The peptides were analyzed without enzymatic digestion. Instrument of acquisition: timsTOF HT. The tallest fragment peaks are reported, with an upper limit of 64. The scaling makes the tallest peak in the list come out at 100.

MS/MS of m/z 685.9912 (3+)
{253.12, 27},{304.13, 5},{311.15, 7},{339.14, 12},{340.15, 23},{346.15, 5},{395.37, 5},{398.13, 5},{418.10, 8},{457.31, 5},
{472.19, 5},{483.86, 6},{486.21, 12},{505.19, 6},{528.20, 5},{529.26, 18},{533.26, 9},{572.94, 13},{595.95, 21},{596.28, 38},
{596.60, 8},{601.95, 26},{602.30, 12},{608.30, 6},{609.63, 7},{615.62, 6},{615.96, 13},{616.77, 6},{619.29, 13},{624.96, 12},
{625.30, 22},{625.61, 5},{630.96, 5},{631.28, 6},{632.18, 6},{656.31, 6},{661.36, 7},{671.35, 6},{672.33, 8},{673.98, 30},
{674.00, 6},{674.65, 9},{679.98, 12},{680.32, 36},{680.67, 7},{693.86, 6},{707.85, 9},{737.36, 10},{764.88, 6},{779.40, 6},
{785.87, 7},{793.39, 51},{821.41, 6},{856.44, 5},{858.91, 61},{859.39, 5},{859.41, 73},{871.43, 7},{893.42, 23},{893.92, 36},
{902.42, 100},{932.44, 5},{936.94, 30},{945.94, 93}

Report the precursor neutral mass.
2054.952 Da, where the mass equals 3 times (m/z − 1.00728).

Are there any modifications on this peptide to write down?
No modification to report.

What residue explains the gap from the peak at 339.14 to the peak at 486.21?
The gap amounts to 147.07; the matching residue is phenylalanine (F) at residue mass 147.07.

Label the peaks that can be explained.
253.12: y2, 311.15: a4, 339.14: b4, 340.15: y3, 486.21: b5, 528.20: y5, 608.30: b12^2, 656.31: b7, 672.33: b13^2, 679.98: precursor-H2O^3, 680.32: precursor-NH3^3, 707.85: b14^2, 764.88: b16^2, 785.87: y16^2, 793.39: b17^2, 858.91: b18^2, 859.41: y17^2, 893.42: b19-H2O^2, 893.92: b19-NH3^2, 902.42: b19^2, 936.94: b20-H2O^2, 945.94: b20^2

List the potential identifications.
SGGHFGLKMRGSQAGGGMSSF
Match confidence: 99%

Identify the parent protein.
Seminal vesicle secretory protein 5 (Svs5, P30933), residues 92 to 112.

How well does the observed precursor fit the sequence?
Calc. m/z 685.9878, error +5.0 ppm.